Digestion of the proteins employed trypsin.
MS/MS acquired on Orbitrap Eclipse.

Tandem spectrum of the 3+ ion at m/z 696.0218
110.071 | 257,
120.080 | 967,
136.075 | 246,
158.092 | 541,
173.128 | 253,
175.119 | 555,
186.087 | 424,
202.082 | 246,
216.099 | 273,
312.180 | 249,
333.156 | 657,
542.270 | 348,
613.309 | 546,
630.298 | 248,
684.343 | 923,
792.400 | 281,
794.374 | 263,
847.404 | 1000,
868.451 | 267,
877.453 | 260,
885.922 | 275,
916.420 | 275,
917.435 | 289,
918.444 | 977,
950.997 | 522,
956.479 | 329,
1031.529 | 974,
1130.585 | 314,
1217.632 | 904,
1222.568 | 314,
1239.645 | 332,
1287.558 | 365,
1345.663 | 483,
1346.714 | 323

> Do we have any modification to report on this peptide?
No reportable modification.

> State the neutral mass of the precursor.
The neutral mass is 2085.044 Da, from (m/z − 1.00728) × 3.

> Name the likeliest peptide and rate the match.
NAFVATHQSVLAYAAHTER (prob. 99%)

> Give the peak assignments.
110.071: Imm-H, 120.080: Imm-F, 136.075: Imm-Y, 158.092: a2, 175.119: y1, 186.087: b2, 216.099: QS internal, 333.156: b3, 542.270: y4, 613.309: y5, 684.343: y6, 792.400: y14++, 847.404: y7, 868.451: y16-H2O++, 877.453: y16++, 918.444: y8, 950.997: y17++, 956.479: b18++, 1031.529: y9, 1130.585: y10, 1217.632: y11, 1239.645: b12

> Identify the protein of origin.
PP2C, putative (TGME49_281580, S8GP58), residues 467 to 485.